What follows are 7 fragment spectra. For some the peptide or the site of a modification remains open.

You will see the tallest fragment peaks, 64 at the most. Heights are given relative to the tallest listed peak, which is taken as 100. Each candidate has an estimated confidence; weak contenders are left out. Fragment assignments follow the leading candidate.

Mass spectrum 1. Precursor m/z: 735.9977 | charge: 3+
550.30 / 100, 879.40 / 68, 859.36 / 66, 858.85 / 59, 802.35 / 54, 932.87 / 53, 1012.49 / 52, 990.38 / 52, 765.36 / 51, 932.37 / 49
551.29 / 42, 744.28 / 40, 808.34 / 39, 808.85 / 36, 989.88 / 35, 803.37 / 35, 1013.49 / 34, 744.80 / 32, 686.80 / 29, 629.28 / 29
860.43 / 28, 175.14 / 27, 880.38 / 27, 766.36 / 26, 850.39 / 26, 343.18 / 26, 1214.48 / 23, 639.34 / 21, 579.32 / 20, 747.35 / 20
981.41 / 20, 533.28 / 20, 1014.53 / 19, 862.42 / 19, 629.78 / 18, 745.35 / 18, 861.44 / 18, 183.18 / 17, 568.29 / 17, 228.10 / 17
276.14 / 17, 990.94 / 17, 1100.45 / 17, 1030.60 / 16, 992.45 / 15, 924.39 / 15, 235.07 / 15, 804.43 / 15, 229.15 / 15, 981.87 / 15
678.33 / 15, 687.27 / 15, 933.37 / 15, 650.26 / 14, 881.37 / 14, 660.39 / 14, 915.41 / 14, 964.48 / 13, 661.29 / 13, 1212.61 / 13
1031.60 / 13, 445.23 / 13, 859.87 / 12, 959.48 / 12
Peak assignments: y1 175.14 | y4 550.30 | y5 678.33 | y6 765.36 | y7 879.40 | y8 992.45 | y10++ 629.28 | y11++ 686.80 | y12++ 744.28 | y13++ 808.34 | y14++ 859.36 | y15++ 932.87 | y16++ 990.38 | b3 228.10 | b4 343.18 | b10 1100.45 | b11 1214.48 | y6-H2O 747.35 | y7-NH3 862.42 | y5-H2O or y16+++ 660.39 | y4 iso1 551.29 | y6 iso1 766.36 | y7 iso1 880.38
Sequences that fit:
* GGLDFTKDDENINSQPFMR, carrying a sodium ion in place of a proton (+21.982 Da) at an undetermined site, 90%

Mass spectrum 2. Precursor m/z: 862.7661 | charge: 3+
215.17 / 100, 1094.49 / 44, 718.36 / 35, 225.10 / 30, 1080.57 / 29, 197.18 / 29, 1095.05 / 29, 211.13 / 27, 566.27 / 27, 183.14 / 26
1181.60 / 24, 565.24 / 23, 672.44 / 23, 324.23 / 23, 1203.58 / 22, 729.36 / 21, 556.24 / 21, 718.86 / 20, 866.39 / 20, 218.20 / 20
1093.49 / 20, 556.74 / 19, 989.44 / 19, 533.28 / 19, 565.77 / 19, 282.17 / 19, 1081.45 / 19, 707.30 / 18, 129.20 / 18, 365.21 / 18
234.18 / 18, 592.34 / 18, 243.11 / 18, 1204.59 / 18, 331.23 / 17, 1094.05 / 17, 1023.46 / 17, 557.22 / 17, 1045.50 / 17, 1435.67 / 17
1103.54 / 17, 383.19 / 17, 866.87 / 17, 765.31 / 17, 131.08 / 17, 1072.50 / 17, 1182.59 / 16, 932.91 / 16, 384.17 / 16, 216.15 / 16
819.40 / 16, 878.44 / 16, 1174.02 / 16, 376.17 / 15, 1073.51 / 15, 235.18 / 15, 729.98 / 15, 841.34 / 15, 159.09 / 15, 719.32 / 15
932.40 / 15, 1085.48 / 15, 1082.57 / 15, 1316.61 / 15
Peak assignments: y2 218.20 | y3 331.23 | y5 533.28 | y6++ 324.23 | y7 718.36 | y8 819.40 | y10 1023.46 | y11 1080.57 | y12 1181.60 | y14++ 729.36 | y16++ 866.39 | y17++ 932.40 | y19++ 1045.50 | y20++ 1093.49 | b2 243.11 | b10++ 565.24 | b2-H2O 225.10 | b3-H2O 282.17 | b4-H2O 383.19 | a2 215.17 | y11 iso1 1081.45 | y12 iso1 1182.59
Sequences that fit:
* EIGTPIIMHDYLTGGFTANTTLAK and a sodium ion in place of a proton (+21.982 Da), position not fixed by the fragments, 90%

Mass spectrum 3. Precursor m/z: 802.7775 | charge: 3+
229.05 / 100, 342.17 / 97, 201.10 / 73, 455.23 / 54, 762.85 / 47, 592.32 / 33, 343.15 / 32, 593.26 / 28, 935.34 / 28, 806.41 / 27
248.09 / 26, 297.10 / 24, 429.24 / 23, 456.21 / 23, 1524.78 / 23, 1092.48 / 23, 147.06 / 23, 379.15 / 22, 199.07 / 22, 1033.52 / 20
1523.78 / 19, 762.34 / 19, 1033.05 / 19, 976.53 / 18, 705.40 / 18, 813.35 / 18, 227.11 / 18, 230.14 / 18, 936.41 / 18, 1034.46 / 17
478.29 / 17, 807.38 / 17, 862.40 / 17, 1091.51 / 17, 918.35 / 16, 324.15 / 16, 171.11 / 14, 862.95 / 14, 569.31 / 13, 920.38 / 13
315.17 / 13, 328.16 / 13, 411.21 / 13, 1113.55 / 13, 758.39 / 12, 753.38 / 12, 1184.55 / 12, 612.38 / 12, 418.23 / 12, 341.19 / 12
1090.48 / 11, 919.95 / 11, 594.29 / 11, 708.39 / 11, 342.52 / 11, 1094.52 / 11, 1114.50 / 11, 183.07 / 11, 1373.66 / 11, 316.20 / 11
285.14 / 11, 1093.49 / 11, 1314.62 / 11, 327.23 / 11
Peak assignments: nothing assigned
Sequences that fit: unknown

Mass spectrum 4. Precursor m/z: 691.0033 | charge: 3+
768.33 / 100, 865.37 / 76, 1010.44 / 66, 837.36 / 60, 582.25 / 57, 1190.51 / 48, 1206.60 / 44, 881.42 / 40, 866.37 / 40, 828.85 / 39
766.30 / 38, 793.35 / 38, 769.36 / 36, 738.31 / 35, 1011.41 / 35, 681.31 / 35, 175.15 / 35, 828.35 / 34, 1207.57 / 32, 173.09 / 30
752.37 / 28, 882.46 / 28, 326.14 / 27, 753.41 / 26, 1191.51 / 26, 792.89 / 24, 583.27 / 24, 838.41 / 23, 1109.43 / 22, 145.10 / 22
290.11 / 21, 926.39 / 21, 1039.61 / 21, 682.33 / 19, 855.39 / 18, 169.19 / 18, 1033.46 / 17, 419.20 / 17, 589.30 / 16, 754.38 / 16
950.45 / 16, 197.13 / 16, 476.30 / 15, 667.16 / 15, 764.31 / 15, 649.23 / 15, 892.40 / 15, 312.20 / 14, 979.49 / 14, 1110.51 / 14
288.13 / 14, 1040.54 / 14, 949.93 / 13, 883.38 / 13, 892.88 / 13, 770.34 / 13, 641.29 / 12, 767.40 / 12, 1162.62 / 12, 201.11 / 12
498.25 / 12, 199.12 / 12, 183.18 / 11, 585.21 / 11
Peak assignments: nothing assigned
Sequences that fit: unknown

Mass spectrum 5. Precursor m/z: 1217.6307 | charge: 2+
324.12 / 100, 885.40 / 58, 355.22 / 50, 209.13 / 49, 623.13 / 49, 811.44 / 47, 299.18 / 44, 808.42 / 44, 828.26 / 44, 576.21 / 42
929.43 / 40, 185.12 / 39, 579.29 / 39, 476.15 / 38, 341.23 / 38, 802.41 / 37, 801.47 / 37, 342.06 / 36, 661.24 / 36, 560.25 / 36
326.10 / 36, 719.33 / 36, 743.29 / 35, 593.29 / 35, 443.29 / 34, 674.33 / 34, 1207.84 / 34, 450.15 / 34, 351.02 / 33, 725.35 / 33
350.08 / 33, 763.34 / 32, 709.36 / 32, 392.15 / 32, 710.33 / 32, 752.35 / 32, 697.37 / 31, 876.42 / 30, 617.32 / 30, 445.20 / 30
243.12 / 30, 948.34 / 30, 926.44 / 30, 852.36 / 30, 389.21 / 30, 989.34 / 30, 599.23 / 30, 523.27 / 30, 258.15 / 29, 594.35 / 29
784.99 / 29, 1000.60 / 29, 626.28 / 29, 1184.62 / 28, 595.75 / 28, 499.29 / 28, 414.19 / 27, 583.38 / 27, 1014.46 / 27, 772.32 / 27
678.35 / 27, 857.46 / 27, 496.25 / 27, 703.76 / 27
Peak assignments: y3 389.21 | y5 617.32 | y7 801.47 | y8 929.43 | y9 1000.60 | y11 1184.62 | b2 209.13 | b3 324.12 | b6 579.29 | b18++ 852.36 | y2-H2O 258.15 | b8-H2O 772.32 | precursor-H2O++ 1207.84
Sequences that fit:
* AHDPGTPNAM[Oxidation]GAIAIAQAIEVLEK at M+1, 90%
Intensity explained: 22%
Source protein: Aminotransferase, class V (Tery_0201, Q119Y4)
Stretches of unproven order: A1-H2, P4-T6, P7-I13, A14-I15, E20-V21, L22-K24

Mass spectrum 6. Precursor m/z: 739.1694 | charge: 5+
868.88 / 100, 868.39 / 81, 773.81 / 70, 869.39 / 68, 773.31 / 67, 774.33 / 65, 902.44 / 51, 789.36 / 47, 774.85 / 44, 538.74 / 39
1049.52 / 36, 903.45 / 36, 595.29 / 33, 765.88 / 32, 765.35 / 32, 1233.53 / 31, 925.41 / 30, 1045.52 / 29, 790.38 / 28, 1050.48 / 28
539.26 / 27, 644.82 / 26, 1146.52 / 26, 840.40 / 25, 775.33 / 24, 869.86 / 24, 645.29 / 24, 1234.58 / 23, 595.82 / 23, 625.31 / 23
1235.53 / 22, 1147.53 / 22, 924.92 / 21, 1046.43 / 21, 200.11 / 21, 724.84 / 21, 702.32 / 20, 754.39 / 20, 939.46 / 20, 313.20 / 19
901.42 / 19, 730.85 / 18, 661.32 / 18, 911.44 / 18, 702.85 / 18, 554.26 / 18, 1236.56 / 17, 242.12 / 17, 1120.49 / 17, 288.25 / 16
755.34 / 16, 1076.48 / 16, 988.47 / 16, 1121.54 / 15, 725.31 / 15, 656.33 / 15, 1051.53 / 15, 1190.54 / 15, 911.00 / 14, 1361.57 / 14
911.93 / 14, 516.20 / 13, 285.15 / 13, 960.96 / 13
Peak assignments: y2 288.25 | y4 554.26 | y5 625.31 | y5++ 313.20 | y6 754.39 | y7 901.42 | y8 988.47 | y9 1045.52 | y10 1146.52 | y11 1233.53 | y13 1361.57 | y14++ 724.84 | y15++ 773.31 | b8 840.40 | b9 939.46 | b10 1076.48 | b10++ 538.74 | b11++ 595.29 | b12++ 644.82 | b13++ 702.32 | b14++ 730.85 | b17++ 868.88 | b18++ 925.41 | b19++ 960.96 | b28+++ 902.44 | a9 911.44 | y9 iso1 1046.43 | y10 iso1 1147.53 | y11 iso1 1234.58
Sequences that fit:
* GRPTVEAEVHLVN[Deamidated]GSMGLAQVPSGASTGSFEAHELR, 90%
Intensity explained: 45%
Source protein: Enolase (eno, Q110V4)
Stretches of unproven order: G1-E8, S15-G17, Q20-V21, G24-A25, H33-E34, L35-R36

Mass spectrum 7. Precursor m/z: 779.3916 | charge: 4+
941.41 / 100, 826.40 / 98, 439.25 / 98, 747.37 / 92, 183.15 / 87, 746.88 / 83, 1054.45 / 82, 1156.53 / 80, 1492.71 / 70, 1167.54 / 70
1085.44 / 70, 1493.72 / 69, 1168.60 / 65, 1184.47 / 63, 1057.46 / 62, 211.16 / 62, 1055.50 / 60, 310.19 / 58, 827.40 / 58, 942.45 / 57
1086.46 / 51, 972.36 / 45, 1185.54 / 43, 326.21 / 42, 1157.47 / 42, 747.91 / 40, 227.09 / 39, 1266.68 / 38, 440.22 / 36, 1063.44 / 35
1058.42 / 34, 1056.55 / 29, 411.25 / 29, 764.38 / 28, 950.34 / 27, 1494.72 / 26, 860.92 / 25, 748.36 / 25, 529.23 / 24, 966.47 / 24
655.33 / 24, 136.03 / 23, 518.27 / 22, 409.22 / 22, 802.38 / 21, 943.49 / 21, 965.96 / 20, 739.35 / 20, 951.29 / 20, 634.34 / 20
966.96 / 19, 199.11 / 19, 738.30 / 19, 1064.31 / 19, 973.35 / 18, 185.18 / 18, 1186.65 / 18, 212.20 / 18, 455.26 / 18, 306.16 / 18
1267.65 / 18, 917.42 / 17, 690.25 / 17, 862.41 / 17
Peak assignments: y4 518.27 | y5 655.33 | y7 826.40 | y8 941.41 | y9 1054.45 | y10 1167.54 | y11 1266.68 | y11++ 634.34 | y13 1492.71 | y16++ 917.42 | y17++ 966.47 | b3 306.16 | b9 972.36 | b10 1085.44 | b11 1184.47 | b14++ 747.37 | y14-H2O++ 802.38 | b6-NH3 690.25 | b14-H2O++ 738.30 | y15++ or b16++ 860.92 | imm Y 136.03 | y7 iso1 827.40 | y8 iso1 942.45 | b9 iso1 973.35 | y9 iso1 1055.50 | b10 iso1 1086.46 | y10 iso1 1168.60 | b11 iso1 1185.54 | y11 iso1 1267.65
Sequences that fit:
* YAALC[Carbamidomethyl]QEGGLVPIVEPEVLIDGNHTLER with a sodium ion in place of a proton (+21.982 Da); the site is not settled, 90%
Source protein: Probable fructose-bisphosphate aldolase class 1 (Tery_1687, Q114W6)

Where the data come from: The specimen is from Trichodesmium erythraeum IMS101. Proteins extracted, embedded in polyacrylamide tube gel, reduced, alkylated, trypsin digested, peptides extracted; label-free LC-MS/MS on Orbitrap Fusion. Conditions of this sample: strain: IMS101. Peptides were produced with trypsin as the protease. The instrument in this experiment was Orbitrap Fusion. Low-resolution MS/MS; allow 0.5 m/z on fragment masses.